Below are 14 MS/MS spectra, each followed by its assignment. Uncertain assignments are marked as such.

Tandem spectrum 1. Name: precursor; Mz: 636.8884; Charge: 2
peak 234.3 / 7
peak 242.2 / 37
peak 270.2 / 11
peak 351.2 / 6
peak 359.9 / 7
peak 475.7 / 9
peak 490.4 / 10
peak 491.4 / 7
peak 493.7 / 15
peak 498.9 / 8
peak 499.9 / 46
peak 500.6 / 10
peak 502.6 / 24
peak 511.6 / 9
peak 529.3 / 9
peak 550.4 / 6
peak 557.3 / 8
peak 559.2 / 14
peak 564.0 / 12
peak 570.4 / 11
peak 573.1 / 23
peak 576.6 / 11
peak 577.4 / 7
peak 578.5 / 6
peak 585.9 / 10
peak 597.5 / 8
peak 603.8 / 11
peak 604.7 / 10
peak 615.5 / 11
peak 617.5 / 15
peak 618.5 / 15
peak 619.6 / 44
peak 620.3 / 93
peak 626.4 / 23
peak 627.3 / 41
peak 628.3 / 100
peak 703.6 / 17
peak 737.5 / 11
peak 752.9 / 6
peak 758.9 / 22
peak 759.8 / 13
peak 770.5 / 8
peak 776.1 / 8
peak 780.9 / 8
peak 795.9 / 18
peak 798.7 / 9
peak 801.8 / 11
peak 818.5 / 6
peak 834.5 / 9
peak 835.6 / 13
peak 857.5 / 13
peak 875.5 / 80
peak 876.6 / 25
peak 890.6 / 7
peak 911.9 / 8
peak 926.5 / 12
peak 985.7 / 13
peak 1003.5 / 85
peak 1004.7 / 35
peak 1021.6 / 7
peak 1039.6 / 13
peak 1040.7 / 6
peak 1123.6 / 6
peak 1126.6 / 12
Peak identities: y2 = 234.3, y6 = 703.6, y7 = 818.5, y8 = 875.5, y9 = 1003.5, y9^2 = 502.6, b2 = 270.2, b5 = 570.4, b8 = 926.5, b9 = 1039.6, b10 = 1126.6, b10^2 = 564.0, y8-H2O = 857.5, b9-H2O = 1021.6, a2 = 242.2, a7 = 770.5, parent-H2O^2 = 628.3, y8 iso1 = 876.6, b9 iso1 = 1040.7
Proposed peptide: [Carbamidomethyl]-VLKGDVEKLSK
Confidence: 75%
Observed mass: 1271.762 Da

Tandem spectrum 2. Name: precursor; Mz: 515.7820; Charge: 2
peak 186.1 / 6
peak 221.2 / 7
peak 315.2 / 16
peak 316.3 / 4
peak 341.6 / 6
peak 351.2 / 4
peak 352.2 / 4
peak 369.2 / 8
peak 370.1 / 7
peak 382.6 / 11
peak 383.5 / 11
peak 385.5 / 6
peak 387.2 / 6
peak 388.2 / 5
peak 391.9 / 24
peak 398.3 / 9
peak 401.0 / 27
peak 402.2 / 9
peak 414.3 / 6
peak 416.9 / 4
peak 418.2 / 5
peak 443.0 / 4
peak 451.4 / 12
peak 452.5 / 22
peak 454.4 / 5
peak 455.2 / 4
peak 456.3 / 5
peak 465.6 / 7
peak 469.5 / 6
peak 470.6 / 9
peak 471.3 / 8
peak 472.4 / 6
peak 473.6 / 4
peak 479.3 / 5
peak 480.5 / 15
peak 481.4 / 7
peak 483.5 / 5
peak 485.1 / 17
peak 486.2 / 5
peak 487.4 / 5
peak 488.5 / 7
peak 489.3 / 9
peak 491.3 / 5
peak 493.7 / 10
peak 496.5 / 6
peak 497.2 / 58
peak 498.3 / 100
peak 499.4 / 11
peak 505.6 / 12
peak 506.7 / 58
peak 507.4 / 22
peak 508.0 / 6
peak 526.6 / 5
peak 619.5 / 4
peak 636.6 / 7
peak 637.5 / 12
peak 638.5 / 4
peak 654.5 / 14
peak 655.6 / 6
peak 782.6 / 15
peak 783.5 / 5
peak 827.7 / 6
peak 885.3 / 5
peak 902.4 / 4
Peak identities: y3 = 398.3, y4 = 526.6, y5 = 654.5, y6 = 782.6, y6^2 = 391.9, b4 = 505.6, b6 = 827.7, y5-NH3 = 637.5, b4-H2O = 487.4, b4-NH3 = 488.5, a2 = 221.2, parent-H2O^2 = 506.7, y5-NH3 iso1 = 638.5, y5 iso1 = 655.6, y6 iso1 = 783.5
Proposed peptide: TFKQQH[Carbamidomethyl]GK
Confidence: 75%
Observed mass: 1029.549 Da

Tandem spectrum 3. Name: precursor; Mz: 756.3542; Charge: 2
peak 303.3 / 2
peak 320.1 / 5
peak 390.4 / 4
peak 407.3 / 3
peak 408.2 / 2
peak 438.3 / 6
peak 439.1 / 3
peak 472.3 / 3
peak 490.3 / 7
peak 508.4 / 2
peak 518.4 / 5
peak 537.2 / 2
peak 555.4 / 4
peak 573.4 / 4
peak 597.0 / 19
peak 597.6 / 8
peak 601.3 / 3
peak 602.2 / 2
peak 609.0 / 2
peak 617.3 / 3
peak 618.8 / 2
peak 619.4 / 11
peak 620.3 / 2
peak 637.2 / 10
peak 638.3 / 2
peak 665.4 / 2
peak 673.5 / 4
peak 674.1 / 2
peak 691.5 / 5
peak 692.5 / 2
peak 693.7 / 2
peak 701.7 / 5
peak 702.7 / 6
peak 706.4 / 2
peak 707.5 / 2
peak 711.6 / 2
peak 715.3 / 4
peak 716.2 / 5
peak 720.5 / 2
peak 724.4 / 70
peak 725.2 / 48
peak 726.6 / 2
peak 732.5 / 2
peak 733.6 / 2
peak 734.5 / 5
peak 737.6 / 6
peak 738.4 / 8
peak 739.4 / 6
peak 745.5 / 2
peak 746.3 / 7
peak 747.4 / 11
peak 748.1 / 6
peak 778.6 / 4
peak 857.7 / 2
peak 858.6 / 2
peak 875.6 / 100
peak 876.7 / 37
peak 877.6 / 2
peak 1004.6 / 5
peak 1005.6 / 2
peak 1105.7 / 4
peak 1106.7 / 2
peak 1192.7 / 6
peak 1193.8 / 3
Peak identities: y2 = 303.3, y4 = 518.4, y6 = 778.6, y7 = 875.6, y7^2 = 438.3, y8 = 1004.6, y9 = 1105.7, y10 = 1192.7, y10^2 = 597.0, b2 = 320.1, b3 = 407.3, b5 = 637.2, b4-H2O = 490.3, b5-H2O = 619.4, parent-H2O^2 = 747.4, b5 iso1 = 638.3, y7 iso1 = 876.7, y8 iso1 = 1005.6, y9 iso1 = 1106.7, y10 iso1 = 1193.8
Proposed peptide: [Carbamidomethyl]-M[Oxidation]DSTEPPYSQKR
Confidence: 65%
Next best: M[Oxidation]D[Carbamidomethyl]STEPPYSQKR (prob. 5%)
Observed mass: 1510.694 Da

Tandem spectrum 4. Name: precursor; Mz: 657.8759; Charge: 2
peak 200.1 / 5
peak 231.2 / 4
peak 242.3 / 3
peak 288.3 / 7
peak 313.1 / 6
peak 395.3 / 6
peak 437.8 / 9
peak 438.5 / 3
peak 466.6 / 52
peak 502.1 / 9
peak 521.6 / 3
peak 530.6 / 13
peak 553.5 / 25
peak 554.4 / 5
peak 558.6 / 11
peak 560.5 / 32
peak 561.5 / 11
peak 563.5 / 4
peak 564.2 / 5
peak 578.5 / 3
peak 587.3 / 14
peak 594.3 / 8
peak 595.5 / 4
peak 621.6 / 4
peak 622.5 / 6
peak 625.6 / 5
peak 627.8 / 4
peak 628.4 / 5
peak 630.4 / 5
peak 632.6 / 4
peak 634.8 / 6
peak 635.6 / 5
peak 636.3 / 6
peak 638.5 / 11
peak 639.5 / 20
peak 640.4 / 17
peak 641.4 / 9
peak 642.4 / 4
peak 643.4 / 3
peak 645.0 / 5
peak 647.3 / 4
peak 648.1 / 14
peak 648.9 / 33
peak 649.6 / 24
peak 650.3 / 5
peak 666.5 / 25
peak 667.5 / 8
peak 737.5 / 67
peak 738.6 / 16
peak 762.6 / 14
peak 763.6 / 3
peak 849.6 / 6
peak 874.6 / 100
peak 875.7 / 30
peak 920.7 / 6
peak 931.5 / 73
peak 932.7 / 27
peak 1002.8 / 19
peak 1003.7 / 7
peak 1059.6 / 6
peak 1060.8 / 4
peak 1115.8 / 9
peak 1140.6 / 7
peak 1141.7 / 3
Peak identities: y3 = 395.3, y5 = 553.5, y6 = 666.5, y7 = 737.5, y8 = 874.6, y8^2 = 437.8, y9 = 1002.8, y9^2 = 502.1, y10 = 1115.8, y10^2 = 558.6, b5 = 578.5, b7 = 762.6, b8 = 849.6, b9 = 920.7, b11 = 1140.6, b5-H2O = 560.5, b6-NH3 = 632.6, a6 = 621.6, parent-H2O^2 = 648.9, y5 iso1 = 554.4, y6 iso1 = 667.5, y7 iso1 = 738.6, b7 iso1 = 763.6, y8 iso1 = 875.7, y9 iso1 = 1003.7, b11 iso1 = 1141.7
Proposed peptide: [Carbamidomethyl]-AAIKHALSAGYR
Confidence: 60%
Observed mass: 1313.737 Da

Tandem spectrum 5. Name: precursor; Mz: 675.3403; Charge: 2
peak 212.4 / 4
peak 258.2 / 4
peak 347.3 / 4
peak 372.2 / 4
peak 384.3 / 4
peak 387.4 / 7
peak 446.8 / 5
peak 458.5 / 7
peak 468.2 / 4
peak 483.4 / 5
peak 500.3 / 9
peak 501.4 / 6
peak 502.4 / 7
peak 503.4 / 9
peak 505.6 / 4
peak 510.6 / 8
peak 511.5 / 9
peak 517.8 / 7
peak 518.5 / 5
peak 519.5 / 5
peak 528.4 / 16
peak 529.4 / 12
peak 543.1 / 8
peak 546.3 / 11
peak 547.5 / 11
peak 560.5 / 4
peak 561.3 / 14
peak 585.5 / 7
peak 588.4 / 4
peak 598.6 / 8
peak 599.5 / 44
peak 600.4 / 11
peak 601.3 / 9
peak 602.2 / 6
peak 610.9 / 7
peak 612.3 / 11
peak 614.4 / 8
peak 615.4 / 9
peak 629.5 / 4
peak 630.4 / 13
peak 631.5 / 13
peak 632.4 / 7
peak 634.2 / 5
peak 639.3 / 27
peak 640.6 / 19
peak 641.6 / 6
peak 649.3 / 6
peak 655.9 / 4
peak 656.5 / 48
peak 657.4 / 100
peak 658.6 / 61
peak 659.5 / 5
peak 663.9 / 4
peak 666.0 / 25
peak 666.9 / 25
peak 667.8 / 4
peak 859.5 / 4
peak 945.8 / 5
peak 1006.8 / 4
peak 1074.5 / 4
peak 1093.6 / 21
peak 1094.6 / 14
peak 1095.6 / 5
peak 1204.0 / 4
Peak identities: y9 = 1093.6, y9^2 = 547.5, b9 = 1074.5, y2-H2O = 258.2, y7-H2O = 859.5, y9 iso1 = 1094.6
Proposed peptide: [Carbamidomethyl]-AKSEENTKEEK
Confidence: 80%
Observed mass: 1348.666 Da

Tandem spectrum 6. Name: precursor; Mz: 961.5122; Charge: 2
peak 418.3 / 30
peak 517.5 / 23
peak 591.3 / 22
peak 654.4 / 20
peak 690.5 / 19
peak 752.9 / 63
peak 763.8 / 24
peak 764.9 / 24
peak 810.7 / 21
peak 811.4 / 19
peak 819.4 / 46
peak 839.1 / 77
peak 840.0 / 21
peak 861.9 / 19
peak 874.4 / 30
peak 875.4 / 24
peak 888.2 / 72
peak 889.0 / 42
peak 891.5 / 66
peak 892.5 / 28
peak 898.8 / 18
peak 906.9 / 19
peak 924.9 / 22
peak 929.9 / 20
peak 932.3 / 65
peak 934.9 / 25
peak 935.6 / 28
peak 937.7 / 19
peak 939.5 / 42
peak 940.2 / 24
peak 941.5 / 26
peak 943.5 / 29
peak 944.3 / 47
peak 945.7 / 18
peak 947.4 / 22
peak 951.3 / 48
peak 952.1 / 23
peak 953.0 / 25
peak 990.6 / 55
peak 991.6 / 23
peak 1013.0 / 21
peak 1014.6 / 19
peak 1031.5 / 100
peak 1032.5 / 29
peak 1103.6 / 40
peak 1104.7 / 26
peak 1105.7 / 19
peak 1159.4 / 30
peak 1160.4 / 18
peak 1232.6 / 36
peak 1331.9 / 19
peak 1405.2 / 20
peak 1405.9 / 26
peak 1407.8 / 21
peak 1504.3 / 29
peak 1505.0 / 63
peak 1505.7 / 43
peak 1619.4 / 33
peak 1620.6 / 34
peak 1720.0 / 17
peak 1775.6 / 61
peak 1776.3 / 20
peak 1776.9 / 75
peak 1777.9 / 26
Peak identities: y4 = 418.3, y5 = 517.5, y8 = 891.5, y9 = 990.6, y10 = 1103.6, y11 = 1232.6, y12 = 1331.9, b5 = 591.3, b6 = 690.5, b7 = 819.4, b8 = 932.3, b9 = 1031.5, b10 = 1159.4, b16 = 1775.6, y8 iso1 = 892.5, y9 iso1 = 991.6, b9 iso1 = 1032.5, y10 iso1 = 1104.7, b10 iso1 = 1160.4
Proposed peptide: [Carbamidomethyl]-LGFSEVELVQM[Oxidation]VVDGVK
Confidence: 70%
Observed mass: 1921.010 Da

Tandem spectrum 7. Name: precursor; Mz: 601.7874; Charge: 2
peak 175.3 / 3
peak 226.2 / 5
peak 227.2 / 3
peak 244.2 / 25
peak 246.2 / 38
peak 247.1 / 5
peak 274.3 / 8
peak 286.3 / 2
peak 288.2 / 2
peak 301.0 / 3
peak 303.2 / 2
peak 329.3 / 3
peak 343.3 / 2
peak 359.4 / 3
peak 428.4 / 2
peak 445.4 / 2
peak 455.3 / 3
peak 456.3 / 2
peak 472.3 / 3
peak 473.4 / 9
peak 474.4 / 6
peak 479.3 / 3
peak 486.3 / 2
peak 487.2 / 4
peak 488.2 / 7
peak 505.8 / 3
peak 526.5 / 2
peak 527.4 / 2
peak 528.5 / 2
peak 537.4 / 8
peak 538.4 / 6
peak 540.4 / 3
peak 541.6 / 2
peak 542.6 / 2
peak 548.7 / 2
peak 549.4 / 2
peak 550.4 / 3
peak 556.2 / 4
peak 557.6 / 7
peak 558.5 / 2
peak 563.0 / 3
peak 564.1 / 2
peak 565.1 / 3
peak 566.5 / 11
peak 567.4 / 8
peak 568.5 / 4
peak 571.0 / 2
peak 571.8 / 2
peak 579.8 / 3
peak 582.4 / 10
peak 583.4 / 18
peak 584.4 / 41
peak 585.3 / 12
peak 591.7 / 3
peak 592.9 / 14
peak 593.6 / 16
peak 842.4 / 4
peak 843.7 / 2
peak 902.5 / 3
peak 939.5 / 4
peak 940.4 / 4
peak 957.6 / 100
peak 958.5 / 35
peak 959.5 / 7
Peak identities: no ion series assigned
Proposed peptide: unidentified
Observed mass: 1201.560 Da

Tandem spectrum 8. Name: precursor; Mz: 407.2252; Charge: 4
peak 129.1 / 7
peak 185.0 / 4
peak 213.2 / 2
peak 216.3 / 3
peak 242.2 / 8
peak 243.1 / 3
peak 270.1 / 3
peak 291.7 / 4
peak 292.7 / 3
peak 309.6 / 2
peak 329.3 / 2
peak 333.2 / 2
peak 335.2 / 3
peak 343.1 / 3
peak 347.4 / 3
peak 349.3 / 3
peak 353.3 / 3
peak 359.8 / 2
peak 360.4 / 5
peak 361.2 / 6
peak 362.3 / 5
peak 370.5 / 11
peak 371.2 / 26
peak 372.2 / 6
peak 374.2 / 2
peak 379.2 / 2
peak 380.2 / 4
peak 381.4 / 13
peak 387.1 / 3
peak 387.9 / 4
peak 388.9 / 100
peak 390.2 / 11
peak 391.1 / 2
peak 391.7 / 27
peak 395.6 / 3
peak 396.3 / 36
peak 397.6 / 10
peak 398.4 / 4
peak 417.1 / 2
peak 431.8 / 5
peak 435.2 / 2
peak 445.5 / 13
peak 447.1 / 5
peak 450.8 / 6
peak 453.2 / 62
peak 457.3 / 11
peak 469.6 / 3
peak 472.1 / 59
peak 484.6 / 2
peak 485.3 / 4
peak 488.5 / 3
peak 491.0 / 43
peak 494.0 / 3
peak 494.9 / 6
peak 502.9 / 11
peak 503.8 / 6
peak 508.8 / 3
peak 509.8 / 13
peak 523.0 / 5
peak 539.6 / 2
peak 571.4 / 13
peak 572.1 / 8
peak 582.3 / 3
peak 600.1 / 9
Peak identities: y3 = 435.2, y4 = 582.3, y6^2 = 388.9, y8^2 = 502.9, y9^2 = 571.4, y9^3 = 381.4, y11^3 = 453.2, y12^3 = 491.0, b4 = 485.3, a2 = 242.2, a4 = 457.3, y7^2 or b8-H2O^2 = 445.5
Proposed peptide: [Carbamidomethyl]-VISKHDLGHFM[Oxidation]LR
Confidence: 60%
Next best: VISKH[Carbamidomethyl]DLGHFM[Oxidation]LR (prob. 5%)
Observed mass: 1624.872 Da

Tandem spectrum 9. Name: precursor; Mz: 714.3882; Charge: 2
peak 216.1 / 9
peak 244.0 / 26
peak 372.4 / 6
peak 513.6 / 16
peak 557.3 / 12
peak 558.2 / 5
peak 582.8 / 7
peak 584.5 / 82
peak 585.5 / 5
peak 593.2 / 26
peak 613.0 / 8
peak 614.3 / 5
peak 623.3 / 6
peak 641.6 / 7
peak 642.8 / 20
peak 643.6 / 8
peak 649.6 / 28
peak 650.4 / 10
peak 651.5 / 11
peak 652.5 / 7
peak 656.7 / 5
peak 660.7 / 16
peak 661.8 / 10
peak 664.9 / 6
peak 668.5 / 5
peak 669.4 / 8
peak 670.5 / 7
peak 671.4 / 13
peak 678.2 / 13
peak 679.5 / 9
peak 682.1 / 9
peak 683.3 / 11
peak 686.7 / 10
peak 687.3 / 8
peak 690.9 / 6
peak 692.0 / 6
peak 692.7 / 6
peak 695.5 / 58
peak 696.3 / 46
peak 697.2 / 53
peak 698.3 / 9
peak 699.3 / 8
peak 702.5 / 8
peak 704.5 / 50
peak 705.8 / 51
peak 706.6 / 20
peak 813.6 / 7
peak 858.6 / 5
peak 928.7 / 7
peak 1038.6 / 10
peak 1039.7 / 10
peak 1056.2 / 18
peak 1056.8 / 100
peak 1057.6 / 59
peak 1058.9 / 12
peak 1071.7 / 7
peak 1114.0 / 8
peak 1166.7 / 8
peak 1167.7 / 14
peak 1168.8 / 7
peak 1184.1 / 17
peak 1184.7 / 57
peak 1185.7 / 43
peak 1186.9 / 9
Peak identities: y4 = 513.6, y7 = 858.6, y9 = 1056.8, y10 = 1184.7, b3 = 372.4, b9 = 1071.7, y9-H2O = 1038.6, y9-NH3 = 1039.7, a2 = 216.1, b2 or y2 = 244.0, y10^2 or b10^2 = 593.2, y11^2 or y5 = 642.8, b10-H2O or y10-H2O = 1166.7, b10-NH3 or y10-NH3 = 1167.7, parent-H2O^2 = 705.8, y9 iso1 = 1057.6, y10 iso1 = 1185.7
Proposed peptide: [Carbamidomethyl]-SVQPTSEERIPK
Confidence: 55%
Observed mass: 1426.762 Da

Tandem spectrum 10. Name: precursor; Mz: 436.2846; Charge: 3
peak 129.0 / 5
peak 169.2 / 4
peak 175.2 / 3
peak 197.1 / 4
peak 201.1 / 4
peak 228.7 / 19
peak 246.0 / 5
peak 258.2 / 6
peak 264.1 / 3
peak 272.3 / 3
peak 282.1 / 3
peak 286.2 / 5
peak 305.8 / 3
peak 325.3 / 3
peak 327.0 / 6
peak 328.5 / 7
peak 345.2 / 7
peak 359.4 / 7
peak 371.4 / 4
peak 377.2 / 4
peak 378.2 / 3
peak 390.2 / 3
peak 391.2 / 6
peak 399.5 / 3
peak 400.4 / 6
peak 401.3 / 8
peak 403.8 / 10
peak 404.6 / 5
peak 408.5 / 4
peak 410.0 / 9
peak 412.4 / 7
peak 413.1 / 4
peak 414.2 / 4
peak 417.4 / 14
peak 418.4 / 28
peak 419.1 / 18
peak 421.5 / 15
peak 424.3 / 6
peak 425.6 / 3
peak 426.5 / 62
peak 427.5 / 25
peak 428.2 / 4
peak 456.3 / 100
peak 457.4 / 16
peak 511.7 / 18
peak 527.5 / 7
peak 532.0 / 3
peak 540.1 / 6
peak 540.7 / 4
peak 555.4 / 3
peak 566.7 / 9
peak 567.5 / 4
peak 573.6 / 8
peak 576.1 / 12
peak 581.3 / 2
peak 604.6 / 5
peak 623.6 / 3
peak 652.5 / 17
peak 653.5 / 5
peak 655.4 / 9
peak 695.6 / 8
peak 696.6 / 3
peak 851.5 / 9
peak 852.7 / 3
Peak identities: y1 = 175.2, y3 = 359.4, y4 = 456.3, y4^2 = 228.7, y5 = 555.4, y6 = 652.5, y9^2 = 511.7, y10^2 = 576.1, b2 = 286.2, b3 = 414.2, b4 = 527.5, b5 = 655.4, b7 = 851.5, b7^2 = 426.5, b7-H2O^2 = 417.4, a2 = 258.2, y4 iso1 = 457.4, y6 iso1 = 653.5, b7 iso1 = 852.7
Proposed peptide: [Carbamidomethyl]-VEKLKPVPIAR
Confidence: 65%
Next best: VE[Carbamidomethyl]KLKPVPIAR (prob. 5%)
Observed mass: 1305.832 Da

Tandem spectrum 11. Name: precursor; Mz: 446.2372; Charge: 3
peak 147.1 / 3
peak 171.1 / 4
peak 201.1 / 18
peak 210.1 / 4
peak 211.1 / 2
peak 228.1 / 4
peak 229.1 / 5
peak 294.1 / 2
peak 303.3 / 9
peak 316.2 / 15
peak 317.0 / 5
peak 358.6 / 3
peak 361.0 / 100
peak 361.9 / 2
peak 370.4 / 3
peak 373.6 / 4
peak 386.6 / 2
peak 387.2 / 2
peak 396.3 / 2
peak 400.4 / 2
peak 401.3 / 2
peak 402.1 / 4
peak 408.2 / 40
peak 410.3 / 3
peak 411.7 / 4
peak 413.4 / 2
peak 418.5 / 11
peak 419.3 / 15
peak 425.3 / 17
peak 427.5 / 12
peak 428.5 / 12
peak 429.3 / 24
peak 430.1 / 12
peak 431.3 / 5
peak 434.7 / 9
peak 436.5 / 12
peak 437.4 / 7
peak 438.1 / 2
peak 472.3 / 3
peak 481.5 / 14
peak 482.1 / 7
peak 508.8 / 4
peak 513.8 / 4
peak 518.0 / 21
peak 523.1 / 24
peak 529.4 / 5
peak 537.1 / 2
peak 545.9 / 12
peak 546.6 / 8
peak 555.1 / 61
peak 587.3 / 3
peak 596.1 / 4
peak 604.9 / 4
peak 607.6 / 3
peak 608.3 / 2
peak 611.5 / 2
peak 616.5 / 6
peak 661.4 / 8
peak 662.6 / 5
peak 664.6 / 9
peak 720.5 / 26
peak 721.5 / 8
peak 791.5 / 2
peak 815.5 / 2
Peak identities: y1 = 147.1, y3 = 303.3, y4 = 418.5, y8^2 = 438.1, y9^2 = 481.5, y10^2 = 555.1, y11^2 = 611.5, y11^3 = 408.2, b7 = 791.5, b9^2 = 518.0, b11^2 = 596.1, y4-H2O = 400.4, a2 = 201.1
Proposed peptide: DLM[Oxidation]SKAEKN[Deamidated]GVK
Confidence: 98%
Share of listed intensity explained: 30% | Backbone bonds with an ion: 8 of 11 | Protein: Phosphoglycerate kinase 1 (Pgk1, P09411) | Protein positions: 268-279 | Observed mass: 1335.690 Da

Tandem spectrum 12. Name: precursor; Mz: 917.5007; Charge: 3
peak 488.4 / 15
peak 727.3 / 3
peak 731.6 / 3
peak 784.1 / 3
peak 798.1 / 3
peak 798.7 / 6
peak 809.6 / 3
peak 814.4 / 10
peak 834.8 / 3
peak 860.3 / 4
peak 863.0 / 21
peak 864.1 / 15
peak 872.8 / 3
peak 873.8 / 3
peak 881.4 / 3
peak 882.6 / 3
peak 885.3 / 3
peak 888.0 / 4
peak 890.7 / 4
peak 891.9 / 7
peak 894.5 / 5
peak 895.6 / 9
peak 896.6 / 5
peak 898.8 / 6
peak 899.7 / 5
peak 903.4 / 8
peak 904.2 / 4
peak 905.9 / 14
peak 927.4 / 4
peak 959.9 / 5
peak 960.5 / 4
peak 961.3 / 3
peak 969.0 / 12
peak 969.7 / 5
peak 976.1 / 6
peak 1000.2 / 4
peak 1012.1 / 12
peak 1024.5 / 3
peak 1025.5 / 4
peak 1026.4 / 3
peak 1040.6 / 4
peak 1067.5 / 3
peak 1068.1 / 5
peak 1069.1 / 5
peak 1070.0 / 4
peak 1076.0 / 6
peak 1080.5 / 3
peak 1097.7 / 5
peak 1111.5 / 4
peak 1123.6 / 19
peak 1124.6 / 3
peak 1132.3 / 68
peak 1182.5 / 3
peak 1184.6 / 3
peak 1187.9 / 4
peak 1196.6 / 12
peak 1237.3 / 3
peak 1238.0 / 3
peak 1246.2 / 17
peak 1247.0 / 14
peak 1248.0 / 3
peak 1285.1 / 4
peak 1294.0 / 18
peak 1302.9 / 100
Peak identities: y4 = 488.4, y7 = 814.4, y9 = 1040.6, y10 = 1097.7, y11 = 1184.6, b19^2 = 969.0, b22^2 = 1132.3, b23^2 = 1196.6, b24^2 = 1246.2, b25^2 = 1302.9, b18-H2O^2 = 903.4, b22-NH3^2 or b22-H2O^2 = 1123.6, b25-H2O^2 or b25-NH3^2 = 1294.0
Proposed peptide: [Carbamidomethyl]-GASIAHC[Carbamidomethyl]PNSNLSLSSGLLNVLEVLK
Confidence: 25%
Next best: GASIAH[Carbamidomethyl]C[Carbamidomethyl]PNSNLSLSSGLLNVLEVLK (prob. 10%)
Observed mass: 2749.480 Da

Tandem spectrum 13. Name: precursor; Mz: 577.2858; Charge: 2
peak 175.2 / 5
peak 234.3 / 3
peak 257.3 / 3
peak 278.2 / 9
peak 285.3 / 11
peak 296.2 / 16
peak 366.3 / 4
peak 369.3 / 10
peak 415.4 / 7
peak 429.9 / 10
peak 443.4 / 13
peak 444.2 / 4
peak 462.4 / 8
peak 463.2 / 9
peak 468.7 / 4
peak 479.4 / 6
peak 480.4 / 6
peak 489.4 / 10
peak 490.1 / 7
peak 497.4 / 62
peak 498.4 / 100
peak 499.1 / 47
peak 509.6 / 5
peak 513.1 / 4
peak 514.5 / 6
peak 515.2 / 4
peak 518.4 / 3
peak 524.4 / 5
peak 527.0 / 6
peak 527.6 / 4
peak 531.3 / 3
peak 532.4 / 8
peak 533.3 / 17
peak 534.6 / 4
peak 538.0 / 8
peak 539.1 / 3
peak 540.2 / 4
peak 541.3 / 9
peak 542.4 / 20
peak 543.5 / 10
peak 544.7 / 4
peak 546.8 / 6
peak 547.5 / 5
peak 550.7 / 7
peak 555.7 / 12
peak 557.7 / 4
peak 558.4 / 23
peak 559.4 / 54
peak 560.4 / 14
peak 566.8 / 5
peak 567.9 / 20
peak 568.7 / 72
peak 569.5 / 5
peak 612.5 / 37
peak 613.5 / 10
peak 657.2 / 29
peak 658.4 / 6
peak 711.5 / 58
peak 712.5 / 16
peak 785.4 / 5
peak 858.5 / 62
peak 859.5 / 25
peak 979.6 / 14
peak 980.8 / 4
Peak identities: y1 = 175.2, y2 = 369.3, y3 = 497.4, y4 = 612.5, y5 = 711.5, y6 = 858.5, y6^2 = 429.9, y7^2 = 498.4, y8^2 = 527.0, b3 = 296.2, b4 = 443.4, b5 = 542.4, b6 = 657.2, b7 = 785.4, b8 = 979.6, y3-H2O = 479.4, y3-NH3 = 480.4, y7-H2O^2 = 489.4, b3-H2O = 278.2, b5-H2O = 524.4, a4 = 415.4, parent-H2O^2 = 568.7, b4 iso1 = 444.2, b5 iso1 = 543.5, y4 iso1 = 613.5, b6 iso1 = 658.4, y5 iso1 = 712.5, y6 iso1 = 859.5, b8 iso1 = 980.8
Proposed peptide: TGHFVDQH[Carbamidomethyl]R
Confidence: 90%
Share of listed intensity explained: 65% | Backbone bonds with an ion: 8 of 8 | Protein: Apoptosis-associated speck-like protein containing a CARD (Pycard, Q9EPB4) | Protein positions: 109-117 | Observed mass: 1152.557 Da

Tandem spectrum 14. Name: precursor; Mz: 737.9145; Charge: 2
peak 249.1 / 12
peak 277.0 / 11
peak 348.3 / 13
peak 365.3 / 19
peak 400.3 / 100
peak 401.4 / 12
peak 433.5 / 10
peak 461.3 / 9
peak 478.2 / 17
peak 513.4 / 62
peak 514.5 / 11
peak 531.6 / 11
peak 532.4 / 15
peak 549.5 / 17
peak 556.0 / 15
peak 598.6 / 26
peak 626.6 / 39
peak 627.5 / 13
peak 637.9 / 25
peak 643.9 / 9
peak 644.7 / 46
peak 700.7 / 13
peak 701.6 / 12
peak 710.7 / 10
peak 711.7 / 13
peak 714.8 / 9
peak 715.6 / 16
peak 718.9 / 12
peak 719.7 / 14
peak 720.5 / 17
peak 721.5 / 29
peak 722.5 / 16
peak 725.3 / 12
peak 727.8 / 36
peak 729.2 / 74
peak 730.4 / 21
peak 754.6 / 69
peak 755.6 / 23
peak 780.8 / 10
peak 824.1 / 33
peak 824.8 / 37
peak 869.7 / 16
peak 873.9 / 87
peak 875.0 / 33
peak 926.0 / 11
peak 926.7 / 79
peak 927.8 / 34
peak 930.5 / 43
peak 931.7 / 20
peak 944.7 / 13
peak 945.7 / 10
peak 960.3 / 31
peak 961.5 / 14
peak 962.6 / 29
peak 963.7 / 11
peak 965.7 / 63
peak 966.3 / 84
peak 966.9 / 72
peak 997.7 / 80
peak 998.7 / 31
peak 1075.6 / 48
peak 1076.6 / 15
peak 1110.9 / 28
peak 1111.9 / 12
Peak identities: y3 = 400.3, y4 = 513.4, y5 = 626.6, y6 = 754.6, y7 = 869.7, y8 = 926.7, y9 = 997.7, y10^2 = 556.0, b3 = 365.3, b5 = 549.5, b7 = 721.5, b9 = 962.6, b10 = 1075.6, b9-H2O = 944.7, parent-H2O^2 = 729.2, y3 iso1 = 401.4, y4 iso1 = 514.5, y5 iso1 = 627.5, b7 iso1 = 722.5, y6 iso1 = 755.6, y8 iso1 = 927.8, b9 iso1 = 963.7, y9 iso1 = 998.7, b10 iso1 = 1076.6
Proposed peptide: [Carbamidomethyl]-SGYLAGDKLLPQR
Confidence: 60%
Observed mass: 1473.814 Da

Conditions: Species: Mus musculus. Peptides were produced with trypsin as the protease. The data come from LTQ Orbitrap. The fragment scans are low resolution (about ±0.5 m/z).